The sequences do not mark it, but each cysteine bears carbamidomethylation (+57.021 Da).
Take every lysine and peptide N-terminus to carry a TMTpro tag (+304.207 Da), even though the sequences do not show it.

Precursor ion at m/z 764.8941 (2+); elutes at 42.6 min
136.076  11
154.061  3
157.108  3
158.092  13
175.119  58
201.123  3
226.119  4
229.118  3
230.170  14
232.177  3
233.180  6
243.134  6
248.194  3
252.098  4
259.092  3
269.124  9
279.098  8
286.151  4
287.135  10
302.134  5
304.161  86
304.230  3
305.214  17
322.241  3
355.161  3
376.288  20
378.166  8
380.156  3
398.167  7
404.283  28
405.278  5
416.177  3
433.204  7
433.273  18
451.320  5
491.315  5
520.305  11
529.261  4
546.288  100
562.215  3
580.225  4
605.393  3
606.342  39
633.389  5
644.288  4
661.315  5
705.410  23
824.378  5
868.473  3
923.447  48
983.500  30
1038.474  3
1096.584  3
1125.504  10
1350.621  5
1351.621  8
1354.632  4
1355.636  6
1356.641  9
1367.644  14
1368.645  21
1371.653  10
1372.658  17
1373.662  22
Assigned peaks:
m/z 175.119: y1 +R
m/z 304.161: y2 +E
m/z 433.204: y3 +E
m/z 546.288: y4 +I
m/z 661.315: y5 +D
m/z 824.378: y6 +Y
m/z 923.447: y7 +V
m/z 1038.474: y8 +D
m/z 1125.504: y9 +S
m/z 404.283: b1 +V
m/z 491.315: b2 +S
m/z 606.342: b3 +D
m/z 705.410: b4 +V
m/z 868.473: b5 +Y
m/z 983.500: b6 +D
m/z 1096.584: b7 +I
m/z 157.108: y1-H2O
m/z 158.092: y1-NH3
m/z 286.151: y2-H2O
m/z 287.135: y2-NH3
m/z 416.177: y3-NH3
m/z 529.261: y4-NH3
m/z 644.288: y5-NH3
m/z 376.288: a1
m/z 201.123: int(DI-CO)
m/z 229.118: int(DI)
m/z 243.134: int(IE)
m/z 259.092: int(EE)
m/z 279.098: int(YD)
m/z 302.134: int(SDV)
m/z 378.166: int(DVY)
m/z 136.076: imm Y
m/z 305.214: intact tag
Peptide call: VSDVYDIEER (very high, 99%)
Elemental formula: C60[13C]7H106N14[15N]2O24 | Precursor error: -0.3 ppm | Matched intensity: 71% | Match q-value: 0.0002 | Source protein: Myosin light chain kinase, smooth muscle (Mylk, D3ZFU9) | Residues: 1503-1512 | Species: Rattus norvegicus | Stretches of unproven order: none

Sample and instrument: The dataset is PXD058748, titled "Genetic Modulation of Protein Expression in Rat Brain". Origin (species): Rattus norvegicus. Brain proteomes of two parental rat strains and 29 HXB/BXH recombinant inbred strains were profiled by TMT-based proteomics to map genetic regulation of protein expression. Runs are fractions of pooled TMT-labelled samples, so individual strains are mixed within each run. Experimental condition: material: whole brain. Proteins were cut into peptides with trypsin. The measurements used Orbitrap Fusion as the mass spectrometer and HCD for fragmentation.